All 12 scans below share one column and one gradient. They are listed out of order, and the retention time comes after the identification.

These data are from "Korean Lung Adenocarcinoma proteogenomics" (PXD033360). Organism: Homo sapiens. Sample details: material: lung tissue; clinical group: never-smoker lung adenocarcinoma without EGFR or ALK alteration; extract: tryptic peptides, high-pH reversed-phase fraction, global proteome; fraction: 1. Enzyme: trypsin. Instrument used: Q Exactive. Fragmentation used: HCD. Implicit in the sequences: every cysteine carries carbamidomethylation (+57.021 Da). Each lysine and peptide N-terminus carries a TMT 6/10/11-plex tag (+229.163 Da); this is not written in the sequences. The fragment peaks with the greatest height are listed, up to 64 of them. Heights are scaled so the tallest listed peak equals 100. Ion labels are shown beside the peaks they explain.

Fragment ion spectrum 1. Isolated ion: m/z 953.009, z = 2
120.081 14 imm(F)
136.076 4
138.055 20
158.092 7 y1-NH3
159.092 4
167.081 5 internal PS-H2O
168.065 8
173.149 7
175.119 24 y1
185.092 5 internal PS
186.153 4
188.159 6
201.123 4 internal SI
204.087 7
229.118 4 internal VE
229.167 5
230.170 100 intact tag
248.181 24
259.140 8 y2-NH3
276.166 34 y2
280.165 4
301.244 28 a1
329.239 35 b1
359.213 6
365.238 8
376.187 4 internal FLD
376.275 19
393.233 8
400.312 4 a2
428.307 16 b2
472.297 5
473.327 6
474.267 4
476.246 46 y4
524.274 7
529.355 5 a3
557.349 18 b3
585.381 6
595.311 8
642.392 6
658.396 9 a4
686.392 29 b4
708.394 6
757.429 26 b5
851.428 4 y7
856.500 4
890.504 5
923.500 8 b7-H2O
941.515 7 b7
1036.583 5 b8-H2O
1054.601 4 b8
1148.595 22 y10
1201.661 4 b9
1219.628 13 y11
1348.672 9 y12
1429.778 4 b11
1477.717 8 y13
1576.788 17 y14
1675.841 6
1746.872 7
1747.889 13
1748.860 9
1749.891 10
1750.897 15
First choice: VVEEAPSIFLDAETR
Match probability: 99%
Not ruled out: none
Retention time: 163.9 min

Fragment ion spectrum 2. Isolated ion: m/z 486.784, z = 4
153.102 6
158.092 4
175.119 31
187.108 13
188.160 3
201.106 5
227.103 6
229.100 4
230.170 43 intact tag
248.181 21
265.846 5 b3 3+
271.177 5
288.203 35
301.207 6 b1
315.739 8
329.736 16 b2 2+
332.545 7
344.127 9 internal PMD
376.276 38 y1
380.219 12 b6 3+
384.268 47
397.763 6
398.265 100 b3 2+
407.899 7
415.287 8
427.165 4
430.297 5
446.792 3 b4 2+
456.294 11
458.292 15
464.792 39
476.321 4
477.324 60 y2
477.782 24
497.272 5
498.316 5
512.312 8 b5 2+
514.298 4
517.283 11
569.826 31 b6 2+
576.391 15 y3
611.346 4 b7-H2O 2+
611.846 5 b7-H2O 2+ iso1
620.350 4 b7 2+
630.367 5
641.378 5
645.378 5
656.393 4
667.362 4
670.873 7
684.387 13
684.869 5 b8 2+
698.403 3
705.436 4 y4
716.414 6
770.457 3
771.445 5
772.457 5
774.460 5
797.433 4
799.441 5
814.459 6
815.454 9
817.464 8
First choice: AKHPMDTEVTK
Match probability: 99%
Not ruled out: none
Retention time: 90.0 min

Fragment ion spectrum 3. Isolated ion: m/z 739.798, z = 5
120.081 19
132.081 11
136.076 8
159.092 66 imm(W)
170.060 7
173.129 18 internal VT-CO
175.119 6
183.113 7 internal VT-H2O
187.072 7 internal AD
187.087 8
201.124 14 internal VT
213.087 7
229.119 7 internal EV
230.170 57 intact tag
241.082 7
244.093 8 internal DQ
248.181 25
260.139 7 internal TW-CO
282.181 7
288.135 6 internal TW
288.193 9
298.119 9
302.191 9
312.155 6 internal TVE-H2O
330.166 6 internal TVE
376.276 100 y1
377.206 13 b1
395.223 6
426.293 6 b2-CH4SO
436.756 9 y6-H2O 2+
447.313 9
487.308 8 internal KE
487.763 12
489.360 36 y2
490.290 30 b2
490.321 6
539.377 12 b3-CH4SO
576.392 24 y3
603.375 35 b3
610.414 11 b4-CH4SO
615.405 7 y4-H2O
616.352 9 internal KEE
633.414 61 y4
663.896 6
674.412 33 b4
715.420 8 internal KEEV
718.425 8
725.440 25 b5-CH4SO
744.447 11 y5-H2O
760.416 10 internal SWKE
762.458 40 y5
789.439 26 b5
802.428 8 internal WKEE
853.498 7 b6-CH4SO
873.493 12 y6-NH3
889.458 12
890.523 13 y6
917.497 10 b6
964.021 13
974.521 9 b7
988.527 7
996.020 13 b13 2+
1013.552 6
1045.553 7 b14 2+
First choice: M[Oxidation]LLADQGQSWKEEVVTVETWQEGSLK
Match probability: 99%
Not ruled out: none
Retention time: 170.4 min

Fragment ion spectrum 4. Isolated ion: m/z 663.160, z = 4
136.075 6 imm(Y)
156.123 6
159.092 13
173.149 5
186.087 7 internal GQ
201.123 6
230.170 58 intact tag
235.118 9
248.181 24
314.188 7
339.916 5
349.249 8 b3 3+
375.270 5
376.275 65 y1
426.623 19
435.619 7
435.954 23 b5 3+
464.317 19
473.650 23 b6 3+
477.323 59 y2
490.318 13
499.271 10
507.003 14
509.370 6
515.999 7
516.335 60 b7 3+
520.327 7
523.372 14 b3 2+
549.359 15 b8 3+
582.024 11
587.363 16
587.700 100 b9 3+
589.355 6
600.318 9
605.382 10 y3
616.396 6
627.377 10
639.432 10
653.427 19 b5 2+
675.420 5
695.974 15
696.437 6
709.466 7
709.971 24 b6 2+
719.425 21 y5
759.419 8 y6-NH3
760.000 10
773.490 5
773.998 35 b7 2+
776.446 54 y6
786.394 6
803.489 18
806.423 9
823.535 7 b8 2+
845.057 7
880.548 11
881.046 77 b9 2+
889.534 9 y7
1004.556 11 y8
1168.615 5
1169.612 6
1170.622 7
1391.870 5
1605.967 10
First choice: KTKPYIQVDIGGGQTK
Match probability: 99%
Not ruled out: none
Retention time: 122.9 min

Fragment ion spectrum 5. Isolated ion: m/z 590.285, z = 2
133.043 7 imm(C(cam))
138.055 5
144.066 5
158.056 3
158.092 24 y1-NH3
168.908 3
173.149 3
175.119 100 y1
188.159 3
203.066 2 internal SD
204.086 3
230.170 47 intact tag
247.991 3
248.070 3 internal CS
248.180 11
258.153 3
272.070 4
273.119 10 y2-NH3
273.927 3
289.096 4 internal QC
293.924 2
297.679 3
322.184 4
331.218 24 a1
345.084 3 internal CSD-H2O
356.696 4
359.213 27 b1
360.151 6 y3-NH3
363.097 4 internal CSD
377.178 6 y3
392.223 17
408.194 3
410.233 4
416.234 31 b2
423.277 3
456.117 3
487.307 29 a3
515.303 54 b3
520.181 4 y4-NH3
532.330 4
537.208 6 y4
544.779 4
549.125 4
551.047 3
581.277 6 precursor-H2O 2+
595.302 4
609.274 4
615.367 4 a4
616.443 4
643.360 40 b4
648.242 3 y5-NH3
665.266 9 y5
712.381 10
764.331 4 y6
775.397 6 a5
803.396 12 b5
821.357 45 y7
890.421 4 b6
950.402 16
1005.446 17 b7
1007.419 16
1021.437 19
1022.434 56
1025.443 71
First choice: EGVQCSDR
Match probability: 99%
Not ruled out: none
Retention time: 67.5 min

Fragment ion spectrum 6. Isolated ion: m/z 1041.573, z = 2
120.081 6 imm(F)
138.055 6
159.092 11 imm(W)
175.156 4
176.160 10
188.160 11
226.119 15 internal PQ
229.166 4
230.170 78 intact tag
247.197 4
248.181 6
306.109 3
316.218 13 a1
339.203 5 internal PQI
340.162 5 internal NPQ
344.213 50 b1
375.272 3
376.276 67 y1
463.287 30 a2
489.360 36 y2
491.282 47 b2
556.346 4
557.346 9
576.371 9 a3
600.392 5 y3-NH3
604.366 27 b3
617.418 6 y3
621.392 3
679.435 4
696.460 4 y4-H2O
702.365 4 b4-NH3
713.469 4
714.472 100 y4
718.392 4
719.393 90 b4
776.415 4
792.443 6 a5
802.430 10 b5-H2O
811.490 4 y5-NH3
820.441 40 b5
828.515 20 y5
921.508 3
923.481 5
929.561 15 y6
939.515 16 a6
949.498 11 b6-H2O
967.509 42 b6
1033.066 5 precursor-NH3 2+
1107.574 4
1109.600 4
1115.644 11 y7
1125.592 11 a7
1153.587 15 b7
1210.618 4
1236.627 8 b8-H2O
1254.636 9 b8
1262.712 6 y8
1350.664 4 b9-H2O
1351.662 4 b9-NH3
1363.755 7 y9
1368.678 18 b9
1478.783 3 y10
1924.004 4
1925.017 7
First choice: NFLDTFWTNPQIK
Match probability: 99%
Not ruled out: none
Retention time: 173.9 min

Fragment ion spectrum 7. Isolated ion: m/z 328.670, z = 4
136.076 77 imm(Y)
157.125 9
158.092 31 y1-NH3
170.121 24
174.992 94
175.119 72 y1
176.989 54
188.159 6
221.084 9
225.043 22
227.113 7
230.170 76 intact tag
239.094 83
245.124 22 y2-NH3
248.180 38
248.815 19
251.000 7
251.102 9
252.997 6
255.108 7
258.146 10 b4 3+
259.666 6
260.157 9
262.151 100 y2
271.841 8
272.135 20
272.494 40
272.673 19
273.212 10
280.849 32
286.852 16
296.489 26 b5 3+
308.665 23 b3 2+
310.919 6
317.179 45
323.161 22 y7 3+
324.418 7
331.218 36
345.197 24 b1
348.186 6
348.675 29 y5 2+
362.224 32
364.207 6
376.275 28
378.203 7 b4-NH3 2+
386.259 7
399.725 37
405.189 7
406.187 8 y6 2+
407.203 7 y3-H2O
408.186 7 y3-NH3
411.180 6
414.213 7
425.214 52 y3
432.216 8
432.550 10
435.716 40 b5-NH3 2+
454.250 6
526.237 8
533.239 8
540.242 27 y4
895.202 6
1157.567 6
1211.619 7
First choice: DRDRDYSR
Match probability: 99%
Not ruled out: none
Retention time: 51.0 min

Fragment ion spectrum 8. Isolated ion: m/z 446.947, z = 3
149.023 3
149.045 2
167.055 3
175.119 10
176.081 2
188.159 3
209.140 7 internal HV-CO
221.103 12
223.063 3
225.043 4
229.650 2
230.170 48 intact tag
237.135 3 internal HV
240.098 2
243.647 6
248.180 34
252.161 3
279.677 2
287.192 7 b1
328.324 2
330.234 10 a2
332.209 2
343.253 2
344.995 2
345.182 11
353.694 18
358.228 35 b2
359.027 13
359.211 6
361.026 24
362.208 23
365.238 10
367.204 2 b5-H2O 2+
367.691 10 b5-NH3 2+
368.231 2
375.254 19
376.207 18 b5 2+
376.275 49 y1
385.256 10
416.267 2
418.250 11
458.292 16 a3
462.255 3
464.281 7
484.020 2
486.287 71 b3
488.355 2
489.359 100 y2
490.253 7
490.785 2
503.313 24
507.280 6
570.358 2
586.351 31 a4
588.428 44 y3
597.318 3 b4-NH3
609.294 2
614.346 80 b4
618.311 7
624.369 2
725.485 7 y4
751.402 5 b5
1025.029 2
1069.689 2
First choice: GAQQHVLK
Match probability: 99%
Not ruled out: none
Retention time: 81.9 min

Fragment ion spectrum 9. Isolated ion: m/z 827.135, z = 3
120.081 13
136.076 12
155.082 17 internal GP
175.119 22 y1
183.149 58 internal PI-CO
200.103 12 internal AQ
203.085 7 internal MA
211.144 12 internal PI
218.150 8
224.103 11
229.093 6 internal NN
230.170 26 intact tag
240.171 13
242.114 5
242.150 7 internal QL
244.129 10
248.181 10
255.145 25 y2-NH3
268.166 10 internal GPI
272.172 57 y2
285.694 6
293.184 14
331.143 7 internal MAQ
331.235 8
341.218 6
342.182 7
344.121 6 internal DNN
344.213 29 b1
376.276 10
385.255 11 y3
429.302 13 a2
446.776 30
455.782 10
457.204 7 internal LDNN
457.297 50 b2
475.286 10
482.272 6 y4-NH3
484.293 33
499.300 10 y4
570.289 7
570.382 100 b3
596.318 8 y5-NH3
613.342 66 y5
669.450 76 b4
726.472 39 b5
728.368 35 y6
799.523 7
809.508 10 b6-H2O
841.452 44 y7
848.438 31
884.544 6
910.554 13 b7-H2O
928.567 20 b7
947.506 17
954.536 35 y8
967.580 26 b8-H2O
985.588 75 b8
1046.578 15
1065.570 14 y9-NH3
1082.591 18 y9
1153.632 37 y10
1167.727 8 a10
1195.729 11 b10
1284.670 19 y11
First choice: NILVGTTGPIMAQLLDNNLPR
Match probability: 99%
Not ruled out: none
Retention time: 178.1 min

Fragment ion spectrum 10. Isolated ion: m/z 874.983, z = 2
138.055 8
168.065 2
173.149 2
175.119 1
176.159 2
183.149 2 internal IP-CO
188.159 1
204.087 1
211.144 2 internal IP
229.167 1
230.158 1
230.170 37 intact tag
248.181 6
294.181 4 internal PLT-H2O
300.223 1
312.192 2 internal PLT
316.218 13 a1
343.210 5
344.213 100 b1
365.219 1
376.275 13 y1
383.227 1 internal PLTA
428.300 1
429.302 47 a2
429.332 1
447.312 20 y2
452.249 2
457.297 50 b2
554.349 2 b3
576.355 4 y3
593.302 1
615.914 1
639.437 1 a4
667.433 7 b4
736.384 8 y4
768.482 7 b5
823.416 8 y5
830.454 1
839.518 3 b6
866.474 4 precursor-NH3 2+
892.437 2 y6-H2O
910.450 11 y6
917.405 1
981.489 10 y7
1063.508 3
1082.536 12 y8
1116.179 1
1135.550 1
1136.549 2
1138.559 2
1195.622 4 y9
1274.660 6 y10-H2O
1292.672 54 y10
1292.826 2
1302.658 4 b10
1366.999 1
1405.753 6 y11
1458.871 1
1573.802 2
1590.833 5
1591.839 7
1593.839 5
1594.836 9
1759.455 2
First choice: NIPLTASSCEAK
Match probability: 99%
Not ruled out: none
Retention time: 123.5 min

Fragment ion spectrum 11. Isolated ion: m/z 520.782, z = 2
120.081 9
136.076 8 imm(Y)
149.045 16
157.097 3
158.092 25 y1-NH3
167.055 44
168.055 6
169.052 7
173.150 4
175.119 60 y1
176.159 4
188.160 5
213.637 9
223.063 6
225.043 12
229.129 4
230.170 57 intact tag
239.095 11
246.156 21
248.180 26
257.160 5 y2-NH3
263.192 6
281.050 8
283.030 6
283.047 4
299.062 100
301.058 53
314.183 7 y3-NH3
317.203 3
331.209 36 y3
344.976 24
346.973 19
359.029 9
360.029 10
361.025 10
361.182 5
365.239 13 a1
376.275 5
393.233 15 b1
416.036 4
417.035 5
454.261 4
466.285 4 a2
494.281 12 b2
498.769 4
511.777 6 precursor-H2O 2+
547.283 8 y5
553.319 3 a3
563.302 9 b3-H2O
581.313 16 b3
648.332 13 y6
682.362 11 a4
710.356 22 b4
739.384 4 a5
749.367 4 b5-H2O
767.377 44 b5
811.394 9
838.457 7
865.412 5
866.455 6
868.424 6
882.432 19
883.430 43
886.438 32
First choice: YTSEGVR
Match probability: 99%
Not ruled out: none
Retention time: 82.8 min

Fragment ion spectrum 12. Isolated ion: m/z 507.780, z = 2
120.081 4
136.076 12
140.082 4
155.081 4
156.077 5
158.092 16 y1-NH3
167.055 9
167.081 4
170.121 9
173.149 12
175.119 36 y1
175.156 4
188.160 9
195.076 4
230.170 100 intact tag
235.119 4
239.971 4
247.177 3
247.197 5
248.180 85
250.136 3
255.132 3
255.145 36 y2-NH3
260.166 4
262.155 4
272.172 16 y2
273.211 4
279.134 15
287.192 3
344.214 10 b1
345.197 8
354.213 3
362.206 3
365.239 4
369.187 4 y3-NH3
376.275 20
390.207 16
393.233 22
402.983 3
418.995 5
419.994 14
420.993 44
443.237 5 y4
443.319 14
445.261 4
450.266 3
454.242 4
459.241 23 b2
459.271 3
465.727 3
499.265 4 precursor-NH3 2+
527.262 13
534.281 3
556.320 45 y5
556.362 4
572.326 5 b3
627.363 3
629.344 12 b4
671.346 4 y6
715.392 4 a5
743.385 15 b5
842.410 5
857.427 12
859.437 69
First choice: NDLGNPR
Match probability: 99%
Not ruled out: none
Retention time: 82.6 min